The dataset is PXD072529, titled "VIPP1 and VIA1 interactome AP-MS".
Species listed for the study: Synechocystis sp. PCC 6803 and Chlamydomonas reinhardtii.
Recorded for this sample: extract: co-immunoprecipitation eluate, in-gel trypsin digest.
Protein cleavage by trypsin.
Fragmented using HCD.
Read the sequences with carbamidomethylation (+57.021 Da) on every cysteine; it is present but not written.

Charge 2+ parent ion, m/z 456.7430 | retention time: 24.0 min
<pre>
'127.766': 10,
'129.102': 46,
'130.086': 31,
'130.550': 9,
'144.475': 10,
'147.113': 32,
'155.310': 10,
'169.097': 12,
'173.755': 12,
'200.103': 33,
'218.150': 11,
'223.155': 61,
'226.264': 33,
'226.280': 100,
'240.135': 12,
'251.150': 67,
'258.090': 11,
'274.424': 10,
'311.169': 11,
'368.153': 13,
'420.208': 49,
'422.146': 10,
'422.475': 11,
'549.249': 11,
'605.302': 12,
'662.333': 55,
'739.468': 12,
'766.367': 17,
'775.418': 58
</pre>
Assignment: HLLETGDK
Est. probability: 99%
Other candidates: none
Modified residues: none; Calculated mass: 911.4712 Da; Error: +0.2 ppm; Protein: ACT domain-containing protein (CHLRE_18g749447v5, A0A2K3CNJ5); Location: 722-729; Observed mass: 911.471 Da
Annotation:
<pre>
'127.766': 10 ?,
'129.102': 46 y(1)-H2O+,
'130.086': 31 y(1)-NH3+,
'130.550': 9 ?,
'144.475': 10 ?,
'147.113': 32 y(1)+,
'155.310': 10 ?,
'169.097': 12 ?,
'173.755': 12 ?,
'200.103': 33 ?,
'218.150': 11 ?,
'223.155': 61 a(2)+,
'226.264': 33 ?,
'226.280': 100 ?,
'240.135': 12 ?,
'251.150': 67 b(2)+,
'258.090': 11 ?,
'274.424': 10 ?,
'311.169': 11 ?,
'368.153': 13 ?,
'420.208': 49 y(4)+,
'422.146': 10 ?,
'422.475': 11 ?,
'549.249': 11 y(5)+,
'605.302': 12 ?,
'662.333': 55 y(6)+,
'739.468': 12 ?,
'766.367': 17 b(7)+,
'775.418': 58 y(7)+
</pre>